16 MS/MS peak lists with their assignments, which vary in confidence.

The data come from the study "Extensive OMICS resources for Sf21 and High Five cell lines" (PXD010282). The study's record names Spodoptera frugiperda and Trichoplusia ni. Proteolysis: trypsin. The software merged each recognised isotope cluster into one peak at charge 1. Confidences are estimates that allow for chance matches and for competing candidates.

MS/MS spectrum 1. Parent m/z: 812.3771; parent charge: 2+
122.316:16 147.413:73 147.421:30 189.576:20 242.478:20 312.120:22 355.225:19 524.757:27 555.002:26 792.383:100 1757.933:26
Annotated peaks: 792.383 y6+
Ranked matches:
#1 ANSQSSKEPLC[Carbamidomethyl]M[Oxidation]QK, probability 60%
Observed mass: 1622.740 Da

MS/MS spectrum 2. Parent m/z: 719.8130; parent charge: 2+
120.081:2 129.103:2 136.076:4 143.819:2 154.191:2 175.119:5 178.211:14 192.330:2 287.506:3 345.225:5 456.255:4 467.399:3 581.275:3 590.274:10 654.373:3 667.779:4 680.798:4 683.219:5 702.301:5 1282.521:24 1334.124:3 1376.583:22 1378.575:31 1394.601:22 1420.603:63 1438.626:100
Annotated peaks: no assignments
Ranked matches: none found
Observed mass: 1437.611 Da

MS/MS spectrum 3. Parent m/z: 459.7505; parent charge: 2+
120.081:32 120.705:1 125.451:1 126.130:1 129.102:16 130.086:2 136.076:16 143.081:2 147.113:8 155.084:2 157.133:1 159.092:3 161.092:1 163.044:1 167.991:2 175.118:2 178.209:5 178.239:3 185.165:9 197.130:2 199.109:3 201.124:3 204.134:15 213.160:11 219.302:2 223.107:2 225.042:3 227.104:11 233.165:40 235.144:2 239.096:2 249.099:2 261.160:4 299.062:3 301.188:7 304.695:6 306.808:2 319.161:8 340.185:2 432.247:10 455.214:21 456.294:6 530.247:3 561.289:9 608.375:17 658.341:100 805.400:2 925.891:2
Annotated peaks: 147.113 y1+; 204.134 y2+; 319.161 y3+; 432.247 y4+; 561.289 y5+; 658.341 y6+; 261.160 b2+; 129.102 y1-H2O+; 130.086 y1-NH3+; 233.165 a2+; 199.109 int(PE-CO); 227.104 int(PE); 340.185 int(PEL); 455.214 int(PELD); 120.081 imm. F
Ranked matches:
#1 LFPELDGK, probability 99%
Modified residues: none; Observed mass: 917.486 Da; Stretches of unproven order: L1-F2

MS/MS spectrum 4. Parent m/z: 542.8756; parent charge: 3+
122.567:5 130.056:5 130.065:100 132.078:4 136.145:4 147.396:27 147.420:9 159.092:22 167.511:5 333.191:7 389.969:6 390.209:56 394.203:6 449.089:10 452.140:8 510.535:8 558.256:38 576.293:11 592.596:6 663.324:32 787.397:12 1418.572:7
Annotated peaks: no assignments
Ranked matches: unidentified
Observed mass: 1625.605 Da

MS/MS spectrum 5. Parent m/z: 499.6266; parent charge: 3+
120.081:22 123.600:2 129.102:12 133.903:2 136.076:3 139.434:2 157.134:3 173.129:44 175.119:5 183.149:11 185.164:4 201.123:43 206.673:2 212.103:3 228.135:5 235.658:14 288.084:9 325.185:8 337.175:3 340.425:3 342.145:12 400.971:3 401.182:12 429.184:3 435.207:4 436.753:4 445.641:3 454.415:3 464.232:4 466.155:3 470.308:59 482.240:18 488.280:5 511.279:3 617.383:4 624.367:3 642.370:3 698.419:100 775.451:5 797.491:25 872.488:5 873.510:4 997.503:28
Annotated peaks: no assignments
Ranked matches: unidentified
Observed mass: 1495.858 Da

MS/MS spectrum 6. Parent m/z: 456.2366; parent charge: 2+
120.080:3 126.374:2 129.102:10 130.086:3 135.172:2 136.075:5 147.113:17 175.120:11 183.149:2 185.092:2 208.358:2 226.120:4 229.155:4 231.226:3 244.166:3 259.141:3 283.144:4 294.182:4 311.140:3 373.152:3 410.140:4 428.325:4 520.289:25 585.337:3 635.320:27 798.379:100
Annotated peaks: no assignments
Ranked matches: unidentified
Observed mass: 910.459 Da

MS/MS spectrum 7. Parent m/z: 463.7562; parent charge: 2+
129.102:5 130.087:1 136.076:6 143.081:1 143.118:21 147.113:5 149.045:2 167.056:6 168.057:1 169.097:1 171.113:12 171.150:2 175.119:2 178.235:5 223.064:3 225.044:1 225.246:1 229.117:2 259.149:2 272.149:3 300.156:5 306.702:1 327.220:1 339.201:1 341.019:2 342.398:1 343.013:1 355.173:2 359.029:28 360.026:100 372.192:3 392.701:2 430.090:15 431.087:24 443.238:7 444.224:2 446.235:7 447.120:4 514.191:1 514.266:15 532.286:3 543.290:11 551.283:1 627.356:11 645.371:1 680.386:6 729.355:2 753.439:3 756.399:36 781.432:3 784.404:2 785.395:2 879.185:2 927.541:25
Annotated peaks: no assignments
Ranked matches: unidentified
Observed mass: 925.498 Da

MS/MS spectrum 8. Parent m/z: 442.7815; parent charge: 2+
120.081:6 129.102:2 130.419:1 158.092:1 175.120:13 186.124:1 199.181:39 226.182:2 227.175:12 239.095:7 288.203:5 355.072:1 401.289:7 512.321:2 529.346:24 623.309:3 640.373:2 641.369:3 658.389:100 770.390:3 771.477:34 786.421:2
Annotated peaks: 175.120 y1+; 288.203 y2+; 401.289 y3+; 529.346 y4+; 658.389 y5+; 771.477 y6+; 227.175 b2+; 158.092 y1-NH3+; 512.321 y4-NH3+; 640.373 y5-H2O+; 641.369 y5-NH3+; 199.181 a2+
Ranked matches:
#1 LLEQILR, probability 55%
#2 ILEQIIR, probability 30%
#3 LLEQLLR, probability 15%
The I/L forms fit the peaks equally well.
Observed mass: 883.548 Da

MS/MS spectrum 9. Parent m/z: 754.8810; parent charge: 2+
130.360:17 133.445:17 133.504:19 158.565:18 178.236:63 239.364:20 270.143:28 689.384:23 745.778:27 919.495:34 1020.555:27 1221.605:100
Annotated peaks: 689.384 y6+; 919.495 y8+; 1221.605 y11+; 270.143 b3-H2O+
Ranked matches:
#1 TSVSNTTEVTVTNR, probability 60%
Observed mass: 1507.747 Da

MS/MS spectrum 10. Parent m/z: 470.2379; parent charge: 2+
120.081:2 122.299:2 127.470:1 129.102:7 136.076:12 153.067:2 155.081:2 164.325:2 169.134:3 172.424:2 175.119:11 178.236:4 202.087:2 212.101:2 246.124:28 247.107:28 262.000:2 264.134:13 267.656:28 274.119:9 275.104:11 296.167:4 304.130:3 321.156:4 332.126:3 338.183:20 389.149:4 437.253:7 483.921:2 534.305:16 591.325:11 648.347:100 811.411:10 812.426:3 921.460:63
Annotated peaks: 175.119 y1+; 338.183 y2+; 437.253 y3+; 534.305 y4+; 267.656 y4++; 591.325 y5+; 296.167 y5++; 648.347 y6+; 811.411 y7+; 274.119 b2-H2O+; 275.104 b2-NH3+; 332.126 b3-NH3+; 389.149 b4-NH3+; 264.134 a2+; 321.156 a3+; 155.081 int(GP); 212.101 int(GGP); 136.076 imm. Y
Ranked matches:
#1 QYGGPVYR, probability 99%
Modified residues: none; Protein: Gem-associated protein 5-like (LOC113507272, A0A7E5WYK4); Location: 1102-1109; Observed mass: 938.461 Da; Stretches of unproven order: none

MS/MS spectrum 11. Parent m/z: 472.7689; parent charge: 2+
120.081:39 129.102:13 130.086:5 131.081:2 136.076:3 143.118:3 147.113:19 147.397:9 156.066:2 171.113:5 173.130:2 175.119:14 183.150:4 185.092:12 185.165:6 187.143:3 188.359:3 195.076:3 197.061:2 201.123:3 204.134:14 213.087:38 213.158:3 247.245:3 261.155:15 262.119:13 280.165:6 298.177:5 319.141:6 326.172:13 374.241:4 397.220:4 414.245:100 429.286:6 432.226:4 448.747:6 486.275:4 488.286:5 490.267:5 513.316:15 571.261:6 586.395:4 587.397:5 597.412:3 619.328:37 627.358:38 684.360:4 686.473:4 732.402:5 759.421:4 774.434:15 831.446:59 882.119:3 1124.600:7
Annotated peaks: 175.119 y1+; 414.245 y4+; 513.316 y5+; 627.358 y6+; 774.434 y7+; 831.446 y8+; 171.113 b2+; 432.226 b4+; 397.220 y4-NH3+; 143.118 a2+; 262.119 int(FN); 319.141 int(GFN); 120.081 imm. F
Ranked matches:
#1 LGFNVPAAR, probability 95%
Modified residues: none; Protein: Caspase-8-like (LOC113491750, A0A7E5V8W2); Location: 111-119; Observed mass: 943.523 Da; Stretches of unproven order: P6-A8

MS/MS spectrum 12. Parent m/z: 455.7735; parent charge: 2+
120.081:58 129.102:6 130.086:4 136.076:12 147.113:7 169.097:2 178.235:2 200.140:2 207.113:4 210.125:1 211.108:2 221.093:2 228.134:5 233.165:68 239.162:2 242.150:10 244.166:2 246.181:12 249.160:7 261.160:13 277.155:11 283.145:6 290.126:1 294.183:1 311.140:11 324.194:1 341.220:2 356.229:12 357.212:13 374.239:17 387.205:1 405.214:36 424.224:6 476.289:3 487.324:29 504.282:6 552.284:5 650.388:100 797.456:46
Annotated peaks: 147.113 y1+; 246.181 y2+; 374.239 y3+; 487.324 y4+; 244.166 y4++; 650.388 y5+; 797.456 y6+; 261.160 b2+; 424.224 b3+; 129.102 y1-H2O+; 130.086 y1-NH3+; 356.229 y3-H2O+; 357.212 y3-NH3+; 233.165 a2+; 200.140 int(QV-CO); 228.134 int(QV); 242.150 int(LQ); 249.160 int(YL-CO); 277.155 int(YL); 283.145 int(FY-CO); 311.140 int(FY); 341.220 int(LQV); 405.214 int(YLQ); 504.282 int(YLQV); 552.284 int(FYLQ); 120.081 imm. F; 136.076 imm. Y
Ranked matches:
#1 LFYLQVK, probability 90%
Modified residues: none; Observed mass: 909.532 Da; Stretches of unproven order: none

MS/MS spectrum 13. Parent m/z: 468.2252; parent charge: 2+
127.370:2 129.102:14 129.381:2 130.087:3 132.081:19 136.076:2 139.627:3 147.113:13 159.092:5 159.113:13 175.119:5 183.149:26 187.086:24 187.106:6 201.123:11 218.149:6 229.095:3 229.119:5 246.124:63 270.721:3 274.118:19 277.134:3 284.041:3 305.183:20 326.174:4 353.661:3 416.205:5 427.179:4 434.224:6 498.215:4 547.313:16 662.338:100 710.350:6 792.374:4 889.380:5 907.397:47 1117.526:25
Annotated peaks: 147.113 y1+; 218.149 y2+; 305.183 y3+; 434.224 y4+; 547.313 y5+; 662.338 y6+; 274.118 b2+; 129.102 y1-H2O+; 130.087 y1-NH3+; 201.123 y2-NH3+; 246.124 a2+; 229.119 int(DL); 159.092 imm. W
Ranked matches:
#1 SWDLESAK, probability 95%
Modified residues: none; Observed mass: 934.436 Da; Stretches of unproven order: S1-W2

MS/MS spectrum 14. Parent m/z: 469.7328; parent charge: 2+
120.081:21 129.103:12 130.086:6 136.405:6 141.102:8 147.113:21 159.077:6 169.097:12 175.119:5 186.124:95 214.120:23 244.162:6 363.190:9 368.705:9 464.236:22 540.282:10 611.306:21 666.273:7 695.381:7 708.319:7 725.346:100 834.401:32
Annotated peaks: 147.113 y1+; 363.190 y3+; 464.236 y4+; 611.306 y5+; 725.346 y6+; 214.120 b2+; 129.103 y1-H2O+; 130.086 y1-NH3+; 708.319 y6-NH3+; 186.124 a2+; 120.081 imm. F
Ranked matches:
#1 NVNFTSEK, probability 95%
Modified residues: none; Protein: G patch domain-containing protein 1 homolog (LOC113494288, A0A7E5VJJ0); Location: 428-435; Observed mass: 937.451 Da; Stretches of unproven order: N1-V2, S6-E7

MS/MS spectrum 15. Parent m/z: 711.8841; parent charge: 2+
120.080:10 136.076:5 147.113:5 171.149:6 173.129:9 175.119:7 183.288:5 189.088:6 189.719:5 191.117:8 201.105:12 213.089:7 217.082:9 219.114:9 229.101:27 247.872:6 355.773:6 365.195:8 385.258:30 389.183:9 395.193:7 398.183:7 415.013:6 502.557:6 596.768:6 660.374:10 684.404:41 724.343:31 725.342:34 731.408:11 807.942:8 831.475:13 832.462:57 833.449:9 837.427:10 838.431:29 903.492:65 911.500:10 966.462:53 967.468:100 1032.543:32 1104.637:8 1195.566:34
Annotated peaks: 175.119 y1+; 660.374 y6+; 731.408 y7+; 832.462 y8+; 903.492 y9+; 219.114 b2+; 201.105 b2-H2O+; 389.183 b4-H2O+; 191.117 a2+; 120.080 imm. F
Ranked matches:
#1 AFTSIATAISDVAR, probability 90%
Modified residues: none; Observed mass: 1421.754 Da; Stretches of unproven order: A1-F2, T3-I5, I9-A13

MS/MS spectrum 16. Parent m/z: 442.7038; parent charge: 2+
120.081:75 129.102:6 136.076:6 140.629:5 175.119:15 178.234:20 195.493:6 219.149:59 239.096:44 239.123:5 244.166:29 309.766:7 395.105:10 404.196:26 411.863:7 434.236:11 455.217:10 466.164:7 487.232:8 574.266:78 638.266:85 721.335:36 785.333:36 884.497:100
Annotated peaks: 244.166 y2+; 404.196 y3+; 638.266 y5+; 785.333 y6+; 129.102 y1-H2O+; 487.232 y4-CH4SO+; 574.266 y5-CH4SO+; 721.335 y6-CH4SO+; 219.149 a2+; 395.105 int(SM[Oxidation]C[Carbamidomethyl]); 120.081 imm. F
Ranked matches:
#1 VFSM[Oxidation]C[Carbamidomethyl]PK, probability 85%
Modified residues: oxidation on M4 and carbamidomethylation on C5; Protein: Protein artichoke (LOC113496318, A0A7E5VSG8); Location: 429-435; Observed mass: 883.393 Da; Stretches of unproven order: S3-M4, P6-K7